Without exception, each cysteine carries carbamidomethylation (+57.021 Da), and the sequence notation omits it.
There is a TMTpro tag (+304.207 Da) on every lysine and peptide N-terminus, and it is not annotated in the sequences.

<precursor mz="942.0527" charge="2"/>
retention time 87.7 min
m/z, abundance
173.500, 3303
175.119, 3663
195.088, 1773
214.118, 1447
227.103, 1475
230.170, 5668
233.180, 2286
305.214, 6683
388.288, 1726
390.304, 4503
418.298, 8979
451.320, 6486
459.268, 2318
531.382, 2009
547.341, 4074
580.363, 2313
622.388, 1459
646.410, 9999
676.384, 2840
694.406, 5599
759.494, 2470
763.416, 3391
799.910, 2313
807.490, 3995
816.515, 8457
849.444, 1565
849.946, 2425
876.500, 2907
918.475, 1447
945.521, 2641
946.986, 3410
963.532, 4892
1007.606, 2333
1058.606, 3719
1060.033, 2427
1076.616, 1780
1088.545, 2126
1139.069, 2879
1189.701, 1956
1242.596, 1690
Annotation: 451.320 is y1 +K, 580.363 is y2 +E, 694.406 is y3 +N, 807.490 is y4 +I, 1007.606 is y6 +SI, 418.298 is b1 +L, 547.341 is b2 +E, 676.384 is b3 +E, 763.416 is b4 +S, 876.500 is b5 +L, 963.532 is b6 +S, 1076.616 is b7 +I, 1189.701 is b8 +I, 945.521 is b6-H2O, 1058.606 is b7-H2O, 390.304 is a1, 305.214 is whole tag
Candidates, best first:
* LEESLSIINEK - confident
PTMs: only the fixed ones | Molecular formula: C71[13C]14H145N15[15N]4O27 | Calculated mass: 1882.0908 Da | Matched intensity: 50% | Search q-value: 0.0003 | Residues whose order the peaks leave open: none

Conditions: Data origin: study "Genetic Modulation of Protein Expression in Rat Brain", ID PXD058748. This sample is of Rattus norvegicus origin. Recorded for this sample: material: whole brain. Proteins were digested with trypsin. Fragment spectra were generated by HCD and measured on Orbitrap Fusion.